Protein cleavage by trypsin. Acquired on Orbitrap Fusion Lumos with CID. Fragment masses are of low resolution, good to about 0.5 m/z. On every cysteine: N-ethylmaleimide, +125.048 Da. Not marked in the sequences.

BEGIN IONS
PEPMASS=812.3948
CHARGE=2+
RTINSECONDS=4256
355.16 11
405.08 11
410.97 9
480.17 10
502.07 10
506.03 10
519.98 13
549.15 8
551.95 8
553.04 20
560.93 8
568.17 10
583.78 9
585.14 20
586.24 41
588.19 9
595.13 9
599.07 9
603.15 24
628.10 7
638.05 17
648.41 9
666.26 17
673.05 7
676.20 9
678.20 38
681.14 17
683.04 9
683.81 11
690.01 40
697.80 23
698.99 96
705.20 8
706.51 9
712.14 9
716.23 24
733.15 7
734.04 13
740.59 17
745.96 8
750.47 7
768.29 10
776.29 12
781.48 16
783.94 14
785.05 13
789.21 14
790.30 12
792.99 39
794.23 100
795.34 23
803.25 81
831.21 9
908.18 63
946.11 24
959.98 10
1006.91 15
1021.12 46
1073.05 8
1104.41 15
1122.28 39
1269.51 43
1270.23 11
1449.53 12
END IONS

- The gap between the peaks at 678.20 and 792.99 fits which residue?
  The interval measures 114.79 and matches aspartate (D), residue mass 115.03.

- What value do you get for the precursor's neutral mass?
  The value is 1622.775 Da, the product of (m/z − 1.00728) and 2.

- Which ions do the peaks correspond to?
  355.16 (b3); 405.08 (y3); 502.07 (b4); 519.98 (y4); 585.14 (b5-18); 586.24 (b5-17); 603.15 (b5); 678.20 (y6); 698.99 (y12^2); 716.23 (b6); 792.99 (y7); 803.25 (precursor-18^2); 831.21 (b7); 908.18 (y8); 946.11 (b8); 1021.12 (y9); 1104.41 (b10); 1122.28 (y10); 1269.51 (y11); 1449.53 (b13)

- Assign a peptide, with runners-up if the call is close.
  LLQFTLDDGTDTER - 0.99